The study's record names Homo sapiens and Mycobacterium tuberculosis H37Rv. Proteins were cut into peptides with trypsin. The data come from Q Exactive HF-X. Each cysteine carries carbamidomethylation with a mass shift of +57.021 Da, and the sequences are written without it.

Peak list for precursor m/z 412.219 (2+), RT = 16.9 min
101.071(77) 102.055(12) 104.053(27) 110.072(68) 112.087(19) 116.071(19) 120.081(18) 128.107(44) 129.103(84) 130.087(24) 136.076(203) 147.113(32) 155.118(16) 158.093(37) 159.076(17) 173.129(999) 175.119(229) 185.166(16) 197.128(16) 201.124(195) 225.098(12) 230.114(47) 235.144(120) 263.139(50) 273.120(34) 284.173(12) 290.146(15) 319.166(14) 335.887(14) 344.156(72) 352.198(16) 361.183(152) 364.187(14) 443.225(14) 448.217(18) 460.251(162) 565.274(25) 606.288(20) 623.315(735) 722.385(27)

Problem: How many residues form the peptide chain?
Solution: 7 residues.

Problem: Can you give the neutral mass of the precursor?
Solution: Mass (neutral) 822.423 Da, computed as (m/z − 1.00728) × 2.

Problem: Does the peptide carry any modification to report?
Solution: None.

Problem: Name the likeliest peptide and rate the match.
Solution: TVYVADR, probability 99%

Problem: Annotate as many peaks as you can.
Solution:
112.087: R-NH3 immonium
136.076: Y immonium
158.093: y1-NH3
173.129: a2
175.119: y1
201.124: b2
235.144: int VY-CO
263.139: int VY
273.120: y2-NH3
290.146: y2
344.156: y3-NH3
361.183: y3
364.187: b3
443.225: y4-NH3
460.251: y4
606.288: y5-NH3
623.315: y5
722.385: y6

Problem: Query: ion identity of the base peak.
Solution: The ion a2 accounts for m/z 173.129: the first 2 residues (TV), charge 1+, minus CO.